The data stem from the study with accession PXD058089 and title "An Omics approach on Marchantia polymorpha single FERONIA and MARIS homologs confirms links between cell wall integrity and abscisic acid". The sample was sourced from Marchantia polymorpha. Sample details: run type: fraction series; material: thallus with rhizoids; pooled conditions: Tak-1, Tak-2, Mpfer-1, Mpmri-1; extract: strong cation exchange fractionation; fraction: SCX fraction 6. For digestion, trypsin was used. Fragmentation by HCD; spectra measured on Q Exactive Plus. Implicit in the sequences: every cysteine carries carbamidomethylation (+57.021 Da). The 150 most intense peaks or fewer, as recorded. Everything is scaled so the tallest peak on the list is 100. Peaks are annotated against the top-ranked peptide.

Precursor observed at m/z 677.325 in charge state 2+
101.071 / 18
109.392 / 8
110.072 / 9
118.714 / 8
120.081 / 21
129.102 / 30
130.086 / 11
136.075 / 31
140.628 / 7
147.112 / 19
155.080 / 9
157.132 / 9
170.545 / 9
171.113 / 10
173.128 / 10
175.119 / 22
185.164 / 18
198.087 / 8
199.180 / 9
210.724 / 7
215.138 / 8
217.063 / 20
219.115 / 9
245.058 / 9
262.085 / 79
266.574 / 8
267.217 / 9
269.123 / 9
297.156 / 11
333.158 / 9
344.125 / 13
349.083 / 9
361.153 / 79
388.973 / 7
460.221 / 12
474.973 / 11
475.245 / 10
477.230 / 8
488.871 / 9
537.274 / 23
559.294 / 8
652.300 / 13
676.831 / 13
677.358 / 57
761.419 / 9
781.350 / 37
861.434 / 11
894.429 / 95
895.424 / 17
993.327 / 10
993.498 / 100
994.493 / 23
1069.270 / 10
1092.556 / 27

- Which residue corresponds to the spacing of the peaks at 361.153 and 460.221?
  For a gap of 99.068, the match is valine (V), with residue mass 99.068.

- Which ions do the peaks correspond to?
  175.119 = y1 +R, 537.274 = y4 +QFS, 652.300 = y5 +D, 781.350 = y6 +E, 894.429 = y7 +I, 993.498 = y8 +V, 1092.556 = y9 +V, 262.085 = b2 +M[Oxidation]N, 361.153 = b3 +V, 460.221 = b4 +V, 198.087 = b2-64, 245.058 = b2-17, 297.156 = b3-64, 344.125 = b3-17, 333.158 = a3, 101.071 = immonium Q, 120.081 = immonium F, 994.493 = y8 M+1

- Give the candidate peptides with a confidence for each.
  M[Oxidation]NVVIEDQFSR
Confidence in the match: 0.99

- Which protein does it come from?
  Exocyst complex component (Mp_1g07700, A0AAF6AMN4), residues 368 to 378; the same sequence is also encoded elsewhere (other genes: 1).

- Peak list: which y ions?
  y1, y4, y5, y6, y7, y8 and y9.